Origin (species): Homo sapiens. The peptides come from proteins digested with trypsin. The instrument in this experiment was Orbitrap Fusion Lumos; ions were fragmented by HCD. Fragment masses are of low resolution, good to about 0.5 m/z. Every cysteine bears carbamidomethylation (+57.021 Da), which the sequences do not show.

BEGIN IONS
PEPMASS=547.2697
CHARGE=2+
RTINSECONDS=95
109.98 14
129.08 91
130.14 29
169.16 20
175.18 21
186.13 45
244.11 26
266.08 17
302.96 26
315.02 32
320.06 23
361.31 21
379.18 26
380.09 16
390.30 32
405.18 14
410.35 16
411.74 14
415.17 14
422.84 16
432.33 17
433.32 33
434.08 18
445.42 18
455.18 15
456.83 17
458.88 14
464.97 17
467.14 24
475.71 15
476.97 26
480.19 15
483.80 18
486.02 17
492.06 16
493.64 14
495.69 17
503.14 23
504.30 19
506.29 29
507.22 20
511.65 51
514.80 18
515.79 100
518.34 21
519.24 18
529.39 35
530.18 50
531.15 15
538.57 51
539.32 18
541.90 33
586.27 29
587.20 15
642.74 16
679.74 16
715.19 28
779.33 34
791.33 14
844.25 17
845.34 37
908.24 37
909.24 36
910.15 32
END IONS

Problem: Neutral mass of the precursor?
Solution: It is 1092.525 Da, since (m/z − 1.00728) × 2 gives that value.

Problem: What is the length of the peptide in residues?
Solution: Peptide length = 9 residues.

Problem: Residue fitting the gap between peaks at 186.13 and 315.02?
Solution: The observed gap, 128.89, agrees with the residue mass of glutamate (E), 129.04.

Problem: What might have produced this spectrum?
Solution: GKEEM[+15.9949]LSQR
Probability: 99%

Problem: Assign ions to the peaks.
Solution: 175.18 = y1+, 302.96 = y2+, 503.14 = y4+, 779.33 = y6+, 908.24 = y7+, 186.13 = b2+, 315.02 = b3+, 791.33 = b7+, 169.16 = b2-NH3+, 390.30 = y3+ or y6++, 538.57 = precursor-H2O++

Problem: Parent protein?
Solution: Alpha-actinin-3 (ACTN3, Q08043), residues 426 to 434.

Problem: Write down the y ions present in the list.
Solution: y1, y2, y4, y6 and y7.

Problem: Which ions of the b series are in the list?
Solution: b2, b3 and b7.

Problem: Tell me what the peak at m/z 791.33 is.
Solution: m/z 791.33 corresponds to b7+, i.e. the first 7 residues (GKEEMLS), charge 1+.